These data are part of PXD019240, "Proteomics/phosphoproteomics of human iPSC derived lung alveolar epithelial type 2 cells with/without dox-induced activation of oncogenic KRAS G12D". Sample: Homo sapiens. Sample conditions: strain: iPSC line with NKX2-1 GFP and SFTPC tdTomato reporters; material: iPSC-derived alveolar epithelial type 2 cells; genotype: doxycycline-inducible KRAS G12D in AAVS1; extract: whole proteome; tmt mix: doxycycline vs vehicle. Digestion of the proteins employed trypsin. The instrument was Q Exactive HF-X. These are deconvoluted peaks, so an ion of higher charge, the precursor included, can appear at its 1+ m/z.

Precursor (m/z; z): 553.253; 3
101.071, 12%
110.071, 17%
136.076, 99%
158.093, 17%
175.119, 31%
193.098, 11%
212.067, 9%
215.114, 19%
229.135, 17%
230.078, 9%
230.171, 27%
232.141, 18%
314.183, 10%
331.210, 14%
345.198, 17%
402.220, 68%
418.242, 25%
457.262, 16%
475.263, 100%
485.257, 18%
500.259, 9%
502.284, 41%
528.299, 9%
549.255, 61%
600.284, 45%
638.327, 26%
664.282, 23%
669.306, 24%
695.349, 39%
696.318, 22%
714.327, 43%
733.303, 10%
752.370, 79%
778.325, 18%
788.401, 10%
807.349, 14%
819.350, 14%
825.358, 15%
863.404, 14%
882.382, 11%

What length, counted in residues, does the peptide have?
A total of 14 residues.

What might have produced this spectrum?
{"[TMT6plex]-DGM[Oxidation]DNQGGYGSVGR": "99%"}

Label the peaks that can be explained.
175.119 [y1 +R], 232.141 [y2 +G], 331.210 [y3 +V], 418.242 [y4 +S], 475.263 [y5 +G], 638.327 [y6 +Y], 695.349 [y7 +G], 752.370 [y8 +G], 345.198 [b1 +[TMT6plex]-D], 402.220 [b2 +G], 549.255 [b3 +M[Oxidation]], 664.282 [b4 +D], 778.325 [b5 +N], 158.093 [y1-NH3], 215.114 [y2-NH3], 314.183 [y3-NH3], 863.404 [y9-NH3], 485.257 [b3-CH4SO], 600.284 [b4-CH4SO], 714.327 [b5-CH4SO], 230.078 [int(DN)], 101.071 [imm Q], 136.076 [imm Y], 230.171 [intact tag]

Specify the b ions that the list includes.
b1, b2, b3, b4 and b5.

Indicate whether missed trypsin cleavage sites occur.
Missed sites: 0.

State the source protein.
Heterogeneous nuclear ribonucleoprotein H3 (HNRNPH3, P31942), residues 288 to 301.